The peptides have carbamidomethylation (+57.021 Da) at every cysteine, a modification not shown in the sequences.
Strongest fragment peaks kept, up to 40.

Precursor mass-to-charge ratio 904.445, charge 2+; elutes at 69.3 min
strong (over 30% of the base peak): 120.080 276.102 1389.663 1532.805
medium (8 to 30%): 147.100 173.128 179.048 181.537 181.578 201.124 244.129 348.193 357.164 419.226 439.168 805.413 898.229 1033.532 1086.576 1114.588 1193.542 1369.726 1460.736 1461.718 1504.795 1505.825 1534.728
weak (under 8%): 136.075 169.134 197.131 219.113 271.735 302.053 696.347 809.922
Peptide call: SLFAPVCLDRPIYPC
Certainty: near certain
Next best: none
Chemical formula: C82H126N20O22S2
Monoisotopic mass: 1806.8797 Da
Matched intensity: 71%
Backbone bonds with an ion: 9 of 14
Peak assignments:
  179.048 y1 +C
  276.102 y2 +P
  439.168 y3 +Y
  805.413 y6 +RPI
  1033.532 y8 +LD
  1193.542 y9 +C
  1389.663 y11 +PV
  201.124 b2 +SL
  348.193 b3 +F
  419.226 b4 +A
  1369.726 b12
  1532.805 b13 +Y
  173.128 a2
  1504.795 a13
  219.113 internal FA
  120.080 F immonium
  136.075 Y immonium

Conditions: Origin (species): Homo sapiens. Recorded for this sample: material: tear fluid; extract: endogenous peptides (10 kDa filtrate). The experiment did not involve protease digestion of the sample. Note that the data were acquired on Orbitrap Eclipse with HCD fragmentation.